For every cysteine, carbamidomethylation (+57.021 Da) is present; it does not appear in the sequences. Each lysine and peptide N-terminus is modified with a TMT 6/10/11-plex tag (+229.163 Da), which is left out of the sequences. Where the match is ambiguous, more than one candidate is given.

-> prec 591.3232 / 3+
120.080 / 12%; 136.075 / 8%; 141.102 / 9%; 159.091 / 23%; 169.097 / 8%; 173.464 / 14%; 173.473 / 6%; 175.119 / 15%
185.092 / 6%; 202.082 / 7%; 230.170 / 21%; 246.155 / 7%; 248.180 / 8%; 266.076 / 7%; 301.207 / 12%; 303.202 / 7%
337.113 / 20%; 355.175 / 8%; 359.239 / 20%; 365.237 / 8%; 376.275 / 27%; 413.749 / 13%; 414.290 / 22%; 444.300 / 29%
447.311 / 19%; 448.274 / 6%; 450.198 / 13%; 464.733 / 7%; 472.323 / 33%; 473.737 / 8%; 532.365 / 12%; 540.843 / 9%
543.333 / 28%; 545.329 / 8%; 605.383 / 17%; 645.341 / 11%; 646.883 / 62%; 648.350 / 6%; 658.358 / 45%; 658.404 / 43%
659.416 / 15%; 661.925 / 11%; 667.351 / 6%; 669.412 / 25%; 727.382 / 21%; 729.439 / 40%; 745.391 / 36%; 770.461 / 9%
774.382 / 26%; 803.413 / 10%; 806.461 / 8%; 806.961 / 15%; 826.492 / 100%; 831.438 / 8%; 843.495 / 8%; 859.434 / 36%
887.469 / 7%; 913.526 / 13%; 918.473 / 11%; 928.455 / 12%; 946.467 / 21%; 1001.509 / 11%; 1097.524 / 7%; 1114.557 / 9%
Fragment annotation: y1 +R at 175.12 | y2 +A at 246.16 | y3 +L at 359.24 | y4 +L at 472.32 | y5 +W at 658.40 | y6 +A at 729.44 | y7 +P at 826.49 | y7²⁺ at 413.75 | y8 +S at 913.53 | b1 +A at 301.21 | b2 +L at 414.29 | b3 +E at 543.33 | b4 +D at 658.36 | b5 +S at 745.39 | b6 +N at 859.43 | b7 +S at 946.47 | b9 +PA at 1114.56 | b5-H2O at 727.38 | b7-H2O at 928.46 | b9-NH3 at 1097.52 | a6 at 831.44 | a7 at 918.47 | internal-PA-CO at 141.10 | internal-PA at 169.10 | internal-SP at 185.09 | internal-SN at 202.08 | internal-PAW at 355.18 | imm. W at 159.09 | intact tag at 230.17
Candidates:
#1 ALEDSNSPAWLLAR: 99%
Modified residues: only the fixed ones
Mass error: +0.6 ppm
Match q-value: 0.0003
Source protein: Uncharacterized protein (CTHT_0069290, G0SHA3)
Protein's organism: Chaetomium thermophilum
Neutral mass: 1770.948 Da

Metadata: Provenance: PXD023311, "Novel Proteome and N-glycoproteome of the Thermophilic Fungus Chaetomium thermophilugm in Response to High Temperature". The biological material was derived from Thermochaetoides thermophila. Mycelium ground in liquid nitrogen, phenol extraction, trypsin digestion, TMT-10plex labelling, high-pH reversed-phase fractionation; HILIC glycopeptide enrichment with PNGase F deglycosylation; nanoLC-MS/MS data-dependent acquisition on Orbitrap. The sample: strain: CGMCC 3.17990; material: mycelium; medium: CCM medium; time: 3 days growth; temperature: 30, 50 and 55 °C mixed in one TMT set; fraction: 4. The digesting enzyme was trypsin. Instrument: Q Exactive Plus, HCD.